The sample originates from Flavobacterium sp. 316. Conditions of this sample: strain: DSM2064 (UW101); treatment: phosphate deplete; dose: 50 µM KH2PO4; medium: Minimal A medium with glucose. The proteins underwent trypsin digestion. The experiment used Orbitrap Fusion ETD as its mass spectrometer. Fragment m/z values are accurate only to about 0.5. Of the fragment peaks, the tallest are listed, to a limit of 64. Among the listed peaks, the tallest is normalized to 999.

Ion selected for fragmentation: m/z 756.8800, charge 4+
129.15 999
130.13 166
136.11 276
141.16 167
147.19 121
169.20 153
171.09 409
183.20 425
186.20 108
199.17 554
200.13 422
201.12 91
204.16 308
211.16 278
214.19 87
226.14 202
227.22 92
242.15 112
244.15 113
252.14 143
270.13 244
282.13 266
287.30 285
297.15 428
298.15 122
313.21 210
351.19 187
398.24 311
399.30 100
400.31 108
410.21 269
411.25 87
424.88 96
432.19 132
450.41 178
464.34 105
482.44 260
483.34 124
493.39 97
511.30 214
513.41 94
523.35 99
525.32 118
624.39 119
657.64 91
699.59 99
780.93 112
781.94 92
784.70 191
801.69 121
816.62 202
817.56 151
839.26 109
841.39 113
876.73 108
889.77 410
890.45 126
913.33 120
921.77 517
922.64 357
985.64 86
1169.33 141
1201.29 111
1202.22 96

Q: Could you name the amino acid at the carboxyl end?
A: The residue is lysine (K).

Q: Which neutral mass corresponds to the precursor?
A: 3023.491 Da. Working: subtract the proton mass 1.00728 from the m/z, then multiply by 4.

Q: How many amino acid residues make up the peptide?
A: Residues: 27.

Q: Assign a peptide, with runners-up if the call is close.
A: TPAQLISDNDKPLAYGYVDDRDILM(+15.99)GK [firm]

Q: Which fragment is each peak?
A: 129.15 y1-H2O; 199.17 b2; 921.77 y16²⁺; 171.09 a2; 398.24 b4; 204.16 y2; 136.11 imm. Y; 482.44 y8²⁺; 270.13 b3; 511.30 b5; 816.62 y14²⁺; 351.19 y3; 252.14 b3-H2O; 147.19 y1; 624.39 b6; 242.15 a3; 780.93 y13²⁺; 1201.29 y21²⁺; 876.73 y23³⁺; 464.34 y4; 399.30 b4 iso1; 699.59 y12²⁺; 493.39 b5-H2O; 424.88 y7²⁺; 657.64 y17³⁺; 985.64 y17²⁺

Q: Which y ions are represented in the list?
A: y1, y2, y3, y4, y7, y8, y12, y13, y14, y16, y17, y21 and y23.

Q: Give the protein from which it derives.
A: Gliding motility protein GldO (BB050_00766, A0A1G5KDD9, Flavobacterium anhuiense), residues 38 to 64.

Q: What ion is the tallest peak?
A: The peak at m/z 129.15 is y1-H2O: the last residue (K), charge 1+ after loss of water.